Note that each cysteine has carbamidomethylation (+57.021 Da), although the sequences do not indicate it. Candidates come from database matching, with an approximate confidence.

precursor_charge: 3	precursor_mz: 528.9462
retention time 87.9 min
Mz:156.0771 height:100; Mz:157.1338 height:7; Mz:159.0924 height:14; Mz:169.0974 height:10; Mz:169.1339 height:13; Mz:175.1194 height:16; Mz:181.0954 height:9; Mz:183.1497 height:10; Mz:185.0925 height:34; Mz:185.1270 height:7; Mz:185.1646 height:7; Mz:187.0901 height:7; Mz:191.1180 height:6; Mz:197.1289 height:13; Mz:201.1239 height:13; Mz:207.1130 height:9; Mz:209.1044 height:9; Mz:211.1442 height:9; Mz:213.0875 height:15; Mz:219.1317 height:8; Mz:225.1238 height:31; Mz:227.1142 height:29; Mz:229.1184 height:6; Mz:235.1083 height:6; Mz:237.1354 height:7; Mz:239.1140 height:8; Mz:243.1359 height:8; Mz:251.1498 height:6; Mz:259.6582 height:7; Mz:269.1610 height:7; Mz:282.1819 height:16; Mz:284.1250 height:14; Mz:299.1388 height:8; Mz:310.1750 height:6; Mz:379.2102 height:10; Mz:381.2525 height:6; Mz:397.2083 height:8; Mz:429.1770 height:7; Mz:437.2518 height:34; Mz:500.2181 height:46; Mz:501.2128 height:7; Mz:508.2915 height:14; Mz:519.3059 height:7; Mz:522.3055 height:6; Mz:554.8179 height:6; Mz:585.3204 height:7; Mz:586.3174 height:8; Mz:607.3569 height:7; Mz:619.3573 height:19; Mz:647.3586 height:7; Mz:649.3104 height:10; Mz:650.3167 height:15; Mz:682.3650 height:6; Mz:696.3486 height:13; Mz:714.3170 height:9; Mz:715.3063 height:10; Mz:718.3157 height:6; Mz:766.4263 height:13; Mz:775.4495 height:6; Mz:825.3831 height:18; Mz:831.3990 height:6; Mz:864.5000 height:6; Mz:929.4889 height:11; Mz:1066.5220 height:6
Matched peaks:
- y(1), 156.0771
- b(5), 500.2181
- b(8), 825.3831
- b(12)-NH3^2+, 650.3167
- b(7), 696.3486
- b(2)-CH4SO, 197.1289
- int(IQH), 379.2102
- int(APVE), 397.2083
- y(2), 269.1610
- b(4), 429.1770
- y(4), 519.3059
- y(5), 647.3586
- b(10), 1066.5220
- y(2)-H2O, 251.1498
Candidate: M[+15.9949]IAD[-18.0106]APVEIQHIIH - fair, 80%

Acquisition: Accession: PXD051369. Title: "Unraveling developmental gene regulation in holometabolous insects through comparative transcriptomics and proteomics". The sample originates from Bombyx mori. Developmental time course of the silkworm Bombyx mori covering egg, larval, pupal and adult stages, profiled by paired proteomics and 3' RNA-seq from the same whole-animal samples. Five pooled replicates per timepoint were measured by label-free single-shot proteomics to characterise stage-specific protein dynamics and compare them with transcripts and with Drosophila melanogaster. Experimental condition: material: whole animal; time: pupa, day 3 post-pupation; stage: pupa. Peptides were generated by digestion with trypsin. These are HCD spectra acquired on Orbitrap Exploris 480.